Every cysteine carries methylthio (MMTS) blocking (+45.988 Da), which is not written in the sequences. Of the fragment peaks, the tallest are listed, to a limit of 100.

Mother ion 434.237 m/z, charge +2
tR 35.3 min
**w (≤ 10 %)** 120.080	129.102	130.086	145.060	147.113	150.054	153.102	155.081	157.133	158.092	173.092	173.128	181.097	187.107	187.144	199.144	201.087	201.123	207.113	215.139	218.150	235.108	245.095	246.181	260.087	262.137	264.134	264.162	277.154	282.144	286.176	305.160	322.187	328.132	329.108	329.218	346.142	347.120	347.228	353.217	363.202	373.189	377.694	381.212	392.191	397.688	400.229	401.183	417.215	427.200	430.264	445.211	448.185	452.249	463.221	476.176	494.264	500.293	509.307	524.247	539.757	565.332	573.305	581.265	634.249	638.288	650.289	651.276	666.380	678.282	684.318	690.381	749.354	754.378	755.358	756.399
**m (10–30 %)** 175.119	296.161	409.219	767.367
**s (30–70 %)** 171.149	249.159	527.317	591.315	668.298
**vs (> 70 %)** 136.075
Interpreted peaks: y1-H2O = 129.10; y1-NH3 = 130.09; immonium Y = 136.08; y1 = 147.11; y2 = 246.18; a2 = 249.16; y5-CH4SO++ = 264.16; b2 = 277.15; y5++ = 296.16; internal PM[+15.9949]T-H2O = 328.13; y3-H2O = 329.22; internal PM[+15.9949]T = 346.14; y3 = 347.23; y6++ = 377.69; y4-CH4SO = 430.26; internal PM[+15.9949]TV = 445.21; y4 = 494.26; y5-CH4SO = 527.32; y5-H2O = 573.31; y5 = 591.32; y6-CH4SO = 690.38; y6 = 754.38
First choice: LYPM[+15.9949]TVK
Assignment confidence: 0.99
Mods: oxidation on M4 | Calculated monoisotopic mass: 866.4572 Da | Explained intensity: 52% | Backbone bonds with an ion: 6 of 6 | From protein: Clu domain-containing protein (Mp_6g08800, A0AAF6BQ08) | Residues the ladder does not order: none
Likely interfering peptide: VVSGDSFR [z=2] - y1 = 175.12; b2 = 199.14; b3 = 286.18; y2 = 322.19; y3 = 409.22; y4 = 524.25; y5 = 581.27; y6 = 668.30; y7 = 767.37

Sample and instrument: This sample is of Marchantia polymorpha origin. Peptides were generated by digestion with trypsin. Instrument used: Orbitrap Exploris 480. Fragmentation used: HCD.